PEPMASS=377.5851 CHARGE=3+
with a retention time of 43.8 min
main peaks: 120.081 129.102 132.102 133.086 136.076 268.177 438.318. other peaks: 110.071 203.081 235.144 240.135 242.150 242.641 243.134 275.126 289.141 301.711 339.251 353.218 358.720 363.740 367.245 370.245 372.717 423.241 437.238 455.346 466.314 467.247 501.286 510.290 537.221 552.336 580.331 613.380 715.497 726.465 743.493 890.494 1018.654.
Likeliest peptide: KRVVFLKQL, 90%
Mods: none; Molecular formula: C54H95N15O11; Explained intensity: 35%; Cleavages seen: 2 of 8; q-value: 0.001; Protein: Large ribosomal subunit protein eL6 (RPL6, Q02878); Protein positions: 160-168; Taxon: Homo sapiens
Peak annotations: 120.081 is F immonium; 132.102 is y1; 242.150 is y2-H2O; 243.134 is y2-NH3; 268.177 is b2-NH3; 363.740 is b6-NH3^2; 367.245 is b3-NH3; 370.245 is y3-H2O; 466.314 is b4-NH3; 613.380 is b5-NH3; 715.497 is a6; 726.465 is b6-NH3; 743.493 is b6

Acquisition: The sample under study is from Homo sapiens. The sample: material: lung tumor tissue; clinical group: non-small cell lung carcinoma; extract: MHC class I immunoprecipitation (W6/32), eluted peptides. These peptides were analyzed without prior protease digestion. Mass spectrometer used: orbitrap.